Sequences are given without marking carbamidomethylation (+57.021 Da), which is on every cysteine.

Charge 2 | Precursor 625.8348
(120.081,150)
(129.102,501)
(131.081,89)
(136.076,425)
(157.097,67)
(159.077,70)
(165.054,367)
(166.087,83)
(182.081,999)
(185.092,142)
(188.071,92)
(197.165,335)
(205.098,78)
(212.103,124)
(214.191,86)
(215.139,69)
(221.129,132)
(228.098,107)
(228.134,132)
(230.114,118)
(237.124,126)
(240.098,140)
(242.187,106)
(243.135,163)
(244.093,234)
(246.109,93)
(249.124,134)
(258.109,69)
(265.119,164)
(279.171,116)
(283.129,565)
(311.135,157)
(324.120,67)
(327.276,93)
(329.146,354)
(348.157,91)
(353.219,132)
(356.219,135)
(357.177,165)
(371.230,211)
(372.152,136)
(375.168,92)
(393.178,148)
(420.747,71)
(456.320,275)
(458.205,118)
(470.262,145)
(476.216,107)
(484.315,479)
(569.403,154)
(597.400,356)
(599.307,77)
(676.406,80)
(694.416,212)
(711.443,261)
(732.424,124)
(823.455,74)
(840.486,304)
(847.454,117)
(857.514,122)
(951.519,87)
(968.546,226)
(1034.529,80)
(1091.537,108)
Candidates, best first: {"KIEILNEQTY": 0.99}
Mods: none
Elemental formula: C56H91N13O19
Theoretical neutral mass: 1249.6554 Da
From protein: Small Nuclear RNA (snRNA) Associated protein (sna-2, Q94050)
Residues: 338-347
Neutral mass: 1249.655 Da
Stretches of unproven order: K1-I2
Peak labels: {"imm Y": 136.076, "y1": 182.081, "int. QT-H2O": 212.103, "a2": 214.191, "int. IE-CO": 215.139, "int. LN": 228.134, "int. QT": 230.114, "int. EQ-H2O": 240.098, "b2": 242.187, "int. IE": 243.135, "int. NE": 244.093, "int. EQ": 258.109, "y2-H2O": 265.119, "y2": 283.129, "b3-H2O": 353.219, "int. IEI": 356.219, "int. LNE": 357.177, "b3": 371.230, "int. NEQ": 372.152, "y3-H2O": 393.178, "b7(2+)": 420.747, "a4": 456.320, "int. EILN": 470.262, "b4": 484.315, "a5": 569.403, "b5": 597.400, "b6-NH3": 694.416, "b6": 711.443, "b7-NH3": 823.455, "b7": 840.486, "b8-NH3": 951.519, "b8": 968.546}

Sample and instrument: This sample is of Caenorhabditis elegans origin. The sample: strain: syp-4::ha(ie29); gfp::cosa-1(meIs8); genotype: HA-tagged SYP-4, GFP-tagged COSA-1; material: meiotic nuclei from germline; time: young adult (48 hours after L1); medium: peptone-enriched nematode growth medium with E. coli OP50; treatment: bait: anti-HA antibody (SYP-4::HA); extract: anti-HA immunoprecipitation, in-gel digestion. The digest was prepared with chymotrypsin.